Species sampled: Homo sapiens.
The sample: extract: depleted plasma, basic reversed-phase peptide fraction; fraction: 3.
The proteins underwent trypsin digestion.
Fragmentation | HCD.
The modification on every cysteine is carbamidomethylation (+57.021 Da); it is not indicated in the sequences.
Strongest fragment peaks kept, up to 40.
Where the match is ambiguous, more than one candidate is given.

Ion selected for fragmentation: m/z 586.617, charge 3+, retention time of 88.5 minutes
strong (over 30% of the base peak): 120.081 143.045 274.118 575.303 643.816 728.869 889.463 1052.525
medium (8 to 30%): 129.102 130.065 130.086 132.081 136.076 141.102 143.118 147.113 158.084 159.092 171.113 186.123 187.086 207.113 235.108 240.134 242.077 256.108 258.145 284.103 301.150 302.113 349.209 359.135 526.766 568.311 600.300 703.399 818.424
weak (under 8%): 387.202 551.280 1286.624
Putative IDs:
1) N(+0.98)WGLSFYADKPETTK (very strong, 99%)
Formula: C81H116N18O26
Bonds covered: 11 of 14
From protein: Alpha-1-acid glycoprotein 2 (ORM2, P19652)
Location: 139-153
Stretches of unproven order: N1-W2, P11-E12
Peak annotations:
120.081 → immonium F
129.102 → y1-H2O
130.086 → y1-NH3
136.076 → immonium Y
143.118 → int GL-CO
147.113 → y1
159.092 → immonium W
171.113 → int GL
207.113 → int SF-CO
235.108 → int SF
240.134 → int GLS-H2O
258.145 → int GLS
274.118 → a2
284.103 → b2-H2O
302.113 → b2
349.209 → y3
359.135 → b3
526.766 → y9(2+)
575.303 → y5
600.300 → y10(2+)
643.816 → y11(2+)
703.399 → y6
728.869 → y13(2+)
818.424 → y7
889.463 → y8
1052.525 → y9
1286.624 → y11